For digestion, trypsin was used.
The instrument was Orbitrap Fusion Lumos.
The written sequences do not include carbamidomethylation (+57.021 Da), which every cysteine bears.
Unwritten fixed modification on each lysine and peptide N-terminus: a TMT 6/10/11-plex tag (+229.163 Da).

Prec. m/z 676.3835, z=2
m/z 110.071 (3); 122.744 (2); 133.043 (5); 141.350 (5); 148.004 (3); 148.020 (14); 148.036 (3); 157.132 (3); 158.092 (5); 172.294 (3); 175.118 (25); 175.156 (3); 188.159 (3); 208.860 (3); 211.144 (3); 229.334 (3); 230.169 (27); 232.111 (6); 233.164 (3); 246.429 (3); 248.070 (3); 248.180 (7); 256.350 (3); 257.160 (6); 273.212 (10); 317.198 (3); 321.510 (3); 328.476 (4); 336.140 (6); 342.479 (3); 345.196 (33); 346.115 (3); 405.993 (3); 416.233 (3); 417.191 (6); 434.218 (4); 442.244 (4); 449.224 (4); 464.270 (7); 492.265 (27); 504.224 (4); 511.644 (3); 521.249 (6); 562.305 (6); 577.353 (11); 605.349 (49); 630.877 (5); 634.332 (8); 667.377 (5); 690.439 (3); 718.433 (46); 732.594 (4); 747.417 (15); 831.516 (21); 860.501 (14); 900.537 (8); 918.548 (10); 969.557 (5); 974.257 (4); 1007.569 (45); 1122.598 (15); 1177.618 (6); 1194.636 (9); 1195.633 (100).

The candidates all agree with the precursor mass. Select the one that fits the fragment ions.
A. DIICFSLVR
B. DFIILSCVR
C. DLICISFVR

Answer B: DFIILSCVR. Matching b and y ions: 3 for A, 13 for B and 3 for C.

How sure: 0.99
Peaks accounted for: 605.35: b3+ | 718.43: b4+ | 1007.57: y8+ | 345.20: b1+ | 230.17: tag ion | 492.27: b2+ | 175.12: y1+ | 831.52: b5+ | 747.42: y6+ | 860.50: y7+ | 577.35: a3+ | 918.55: b6+ | 634.33: y5+ | 900.54: b6-H2O+ | 464.27: a2+ | 257.16: y2-NH3+ | 521.25: y4+ | 417.19: y3-NH3+ | 133.04: Imm-C(cam) | 667.38: parent-H2O++ | 158.09: y1-NH3+ | 434.22: y3+ | 504.22: y4-NH3+ | 690.44: a4+ | 248.07: int(SC) | 317.20: a1+